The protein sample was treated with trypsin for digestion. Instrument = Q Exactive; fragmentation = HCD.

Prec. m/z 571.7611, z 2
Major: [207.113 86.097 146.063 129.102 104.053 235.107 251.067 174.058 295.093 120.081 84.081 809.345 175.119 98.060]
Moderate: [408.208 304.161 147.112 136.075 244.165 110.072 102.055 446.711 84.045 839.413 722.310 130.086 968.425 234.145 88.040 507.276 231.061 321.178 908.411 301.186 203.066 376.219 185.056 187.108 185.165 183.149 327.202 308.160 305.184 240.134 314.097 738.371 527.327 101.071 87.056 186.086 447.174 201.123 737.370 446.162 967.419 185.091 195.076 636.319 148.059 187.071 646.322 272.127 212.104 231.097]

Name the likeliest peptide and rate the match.
SFVSGACDASAK
Estimated confidence: high, 99%

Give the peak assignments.
a2 = 207.11; y1-H2O = 129.10; b2 = 235.11; imm(F) = 120.08; imm(K-NH3) = 84.08; y9 = 809.35; y1 = 147.11; y8 = 722.31; y1-NH3 = 130.09; imm(D) = 88.04; y10 = 908.41; y4 = 376.22; y3 = 305.18; y2-NH3 = 201.12